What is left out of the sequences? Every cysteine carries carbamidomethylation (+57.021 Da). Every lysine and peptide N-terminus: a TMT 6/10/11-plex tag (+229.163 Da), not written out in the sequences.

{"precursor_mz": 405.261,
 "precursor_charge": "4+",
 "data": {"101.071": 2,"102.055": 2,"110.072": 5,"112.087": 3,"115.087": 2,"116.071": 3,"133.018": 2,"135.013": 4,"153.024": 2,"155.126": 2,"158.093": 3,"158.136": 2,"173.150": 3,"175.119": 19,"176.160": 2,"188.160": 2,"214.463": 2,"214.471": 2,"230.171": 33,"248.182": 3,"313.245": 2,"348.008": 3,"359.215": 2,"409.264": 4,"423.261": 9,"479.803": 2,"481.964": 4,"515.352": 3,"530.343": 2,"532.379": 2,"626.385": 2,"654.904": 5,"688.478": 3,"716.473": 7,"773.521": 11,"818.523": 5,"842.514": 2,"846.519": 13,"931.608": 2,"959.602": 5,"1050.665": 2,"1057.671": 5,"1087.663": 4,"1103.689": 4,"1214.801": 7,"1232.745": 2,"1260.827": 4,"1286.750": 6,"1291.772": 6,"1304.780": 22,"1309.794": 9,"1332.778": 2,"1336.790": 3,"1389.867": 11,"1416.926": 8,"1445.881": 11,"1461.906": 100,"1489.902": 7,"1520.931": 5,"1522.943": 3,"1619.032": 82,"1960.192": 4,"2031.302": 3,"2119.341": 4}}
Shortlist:
#1 EKELQKR [0.90]
Modified residues: only the fixed ones; Chemical formula: C63[13C]12H131N16[15N]3O19; Monoisotopic mass: 1617.0182 Da; Protein match: Mitochondrial proton/calcium exchanger protein (LETM1, O95202); Location: 482-488; Precursor neutral mass: 1617.015 Da
Ion assignments: 101.071 [immonium Q]; 102.055 [immonium E]; 112.087 [immonium R-NH3]; 158.093 [y1-NH3]; 175.119 [y1]; 230.171 [tag ion]; 359.215 [b1]; 423.261 [b3^2+]; 479.803 [b4^2+]; 515.352 [y2-NH3]; 532.379 [y2]; 688.478 [a2]; 716.473 [b2]; 773.521 [y4]

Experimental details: Derived from Homo sapiens. Sample conditions: strain: iPSC line with NKX2-1 GFP and SFTPC tdTomato reporters; material: iPSC-derived alveolar epithelial type 2 cells; genotype: doxycycline-inducible KRAS G12D in AAVS1; extract: whole proteome; tmt mix: doxycycline vs vehicle. The digest was prepared with trypsin. Instrument for these spectra: Q Exactive HF-X. These are deconvoluted peaks, so an ion of higher charge, the precursor included, can appear at its 1+ m/z.